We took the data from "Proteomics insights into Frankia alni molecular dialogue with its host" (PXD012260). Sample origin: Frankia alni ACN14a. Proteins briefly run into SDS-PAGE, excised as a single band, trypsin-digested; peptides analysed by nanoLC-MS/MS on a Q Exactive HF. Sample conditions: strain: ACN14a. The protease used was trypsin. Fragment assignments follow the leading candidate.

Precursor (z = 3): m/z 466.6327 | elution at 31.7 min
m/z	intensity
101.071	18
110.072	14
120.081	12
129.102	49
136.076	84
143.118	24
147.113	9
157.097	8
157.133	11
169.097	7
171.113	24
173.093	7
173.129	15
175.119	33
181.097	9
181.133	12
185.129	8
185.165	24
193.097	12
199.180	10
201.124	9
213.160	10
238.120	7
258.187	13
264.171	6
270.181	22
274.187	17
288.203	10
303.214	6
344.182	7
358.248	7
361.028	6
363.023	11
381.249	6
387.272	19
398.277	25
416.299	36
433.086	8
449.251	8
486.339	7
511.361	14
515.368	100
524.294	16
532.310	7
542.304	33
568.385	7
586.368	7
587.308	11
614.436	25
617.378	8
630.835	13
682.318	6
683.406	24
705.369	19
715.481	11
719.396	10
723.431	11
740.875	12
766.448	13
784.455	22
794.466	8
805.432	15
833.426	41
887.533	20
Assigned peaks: 129.102 [y1-18], 147.113 [y1], 169.097 [b2-17], 258.187 [y4^2], 270.181 [internal GVL], 303.214 [y2], 358.248 [y6^2], 381.249 [b4-17], 398.277 [b4], 416.299 [y3], 511.361 [b5], 515.368 [y4], 568.385 [b6], 614.436 [y5], 683.406 [b7], 715.481 [y6], 766.448 [b8-18], 784.455 [b8], 887.533 [y8]
Call: KGVLIGDTVVLRK, probability 0.99
Mods: none
Chemical formula: C63H116N18O17
Monoisotopic mass: 1396.8766 Da
Error: -0.2 ppm
Matched intensity: 38%
Cleavages seen: 9 of 12
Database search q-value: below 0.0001
From protein: DNA ligase (ligA, Q0RDH8)
Order not shown by the fragments: K1-L4